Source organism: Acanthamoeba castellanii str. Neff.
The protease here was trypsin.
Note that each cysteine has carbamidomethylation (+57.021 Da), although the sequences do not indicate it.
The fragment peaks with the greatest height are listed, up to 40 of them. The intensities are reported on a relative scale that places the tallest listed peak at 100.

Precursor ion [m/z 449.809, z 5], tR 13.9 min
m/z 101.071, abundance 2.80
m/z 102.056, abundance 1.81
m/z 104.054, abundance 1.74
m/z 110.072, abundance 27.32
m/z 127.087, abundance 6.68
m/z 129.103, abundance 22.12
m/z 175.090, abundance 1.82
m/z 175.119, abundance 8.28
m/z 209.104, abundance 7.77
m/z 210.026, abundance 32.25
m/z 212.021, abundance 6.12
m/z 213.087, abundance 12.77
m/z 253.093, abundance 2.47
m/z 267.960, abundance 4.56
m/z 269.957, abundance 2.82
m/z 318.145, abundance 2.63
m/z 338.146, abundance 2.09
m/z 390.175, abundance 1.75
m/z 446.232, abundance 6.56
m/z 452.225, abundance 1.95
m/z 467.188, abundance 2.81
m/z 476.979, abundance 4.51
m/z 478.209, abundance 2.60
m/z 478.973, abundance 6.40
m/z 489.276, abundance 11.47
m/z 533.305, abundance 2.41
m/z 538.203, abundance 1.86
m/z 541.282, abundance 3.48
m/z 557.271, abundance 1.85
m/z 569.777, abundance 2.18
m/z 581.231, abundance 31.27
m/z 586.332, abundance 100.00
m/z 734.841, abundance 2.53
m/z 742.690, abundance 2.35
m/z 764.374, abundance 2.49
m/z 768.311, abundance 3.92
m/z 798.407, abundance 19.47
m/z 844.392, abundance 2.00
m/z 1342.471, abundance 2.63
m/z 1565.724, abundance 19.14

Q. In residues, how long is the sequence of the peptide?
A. Residue count: 20.

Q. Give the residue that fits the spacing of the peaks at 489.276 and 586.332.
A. Measured gap 97.056 versus residue mass 97.053: a match to proline (P).

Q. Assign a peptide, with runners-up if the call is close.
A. {"AHEENVPDHSETTPDPGKER": 0.99}

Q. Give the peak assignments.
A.
175.119  y(1)
489.276  y(4)
586.332  y(5)
798.407  y(7)
734.841  y(13)^2
1565.724  y(14)
209.104  b(2)
338.146  b(3)
467.188  b(4)
581.231  b(5)
213.087  internal PD
253.093  internal DH
102.056  immonium E
110.072  immonium H